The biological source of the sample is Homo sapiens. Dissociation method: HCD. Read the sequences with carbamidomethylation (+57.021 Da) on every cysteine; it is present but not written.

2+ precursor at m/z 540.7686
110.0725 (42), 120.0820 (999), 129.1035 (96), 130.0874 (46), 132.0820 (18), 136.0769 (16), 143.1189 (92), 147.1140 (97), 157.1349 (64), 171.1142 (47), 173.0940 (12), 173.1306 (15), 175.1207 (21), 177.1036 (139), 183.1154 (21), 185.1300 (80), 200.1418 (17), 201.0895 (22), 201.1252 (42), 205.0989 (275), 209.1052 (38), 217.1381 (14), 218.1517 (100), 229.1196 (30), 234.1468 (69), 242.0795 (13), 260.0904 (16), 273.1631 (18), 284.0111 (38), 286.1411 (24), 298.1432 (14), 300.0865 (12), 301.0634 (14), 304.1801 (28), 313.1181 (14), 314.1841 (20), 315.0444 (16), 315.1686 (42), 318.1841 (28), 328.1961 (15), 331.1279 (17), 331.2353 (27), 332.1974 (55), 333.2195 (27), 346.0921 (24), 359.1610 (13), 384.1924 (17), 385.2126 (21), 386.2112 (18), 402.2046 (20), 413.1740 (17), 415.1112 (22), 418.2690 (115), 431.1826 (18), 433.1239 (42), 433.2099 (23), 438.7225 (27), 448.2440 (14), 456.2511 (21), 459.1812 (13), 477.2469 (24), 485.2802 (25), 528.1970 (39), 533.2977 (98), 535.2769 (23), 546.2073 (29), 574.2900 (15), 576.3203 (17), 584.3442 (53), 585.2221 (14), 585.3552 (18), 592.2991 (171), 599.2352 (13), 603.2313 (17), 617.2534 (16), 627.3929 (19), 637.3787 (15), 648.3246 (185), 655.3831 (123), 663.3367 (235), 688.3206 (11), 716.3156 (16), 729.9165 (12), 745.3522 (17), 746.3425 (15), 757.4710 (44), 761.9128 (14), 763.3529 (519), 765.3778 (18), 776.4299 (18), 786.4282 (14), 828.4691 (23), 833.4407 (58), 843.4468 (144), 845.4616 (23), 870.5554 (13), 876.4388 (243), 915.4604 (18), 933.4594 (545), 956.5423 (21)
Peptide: FGLDDDSLAK
P(correct): 99%
Modified residues: none; Theoretical neutral mass: 1079.5135 Da; Matched intensity: 65%; Backbone bonds with an ion: 9 of 9; Observed mass: 1079.523 Da; Order not fixed by the main ion series: none
Fragment annotation: imm(F) (120.0820); y1-18 (129.1035); y1-17 (130.0874); int GL-28 (143.1189); y1 (147.1140); int LA-28 (157.1349); int GL (171.1142); a2 (177.1036); int LA (185.1300); y2-18 (200.1418); y2-17 (201.1252); b2 (205.0989); y2 (218.1517); int LD (229.1196); int GLD (286.1411); b3 (318.1841); y3 (331.2353); int DDD (346.0921); y4 (418.2690); int DDSL (431.1826); int DDDS (433.1239); b4 (433.2099); y8^2 (438.7225); y5 (533.2977); y6 (648.3246); y7 (763.3529); y8 (876.4388); y9 (933.4594)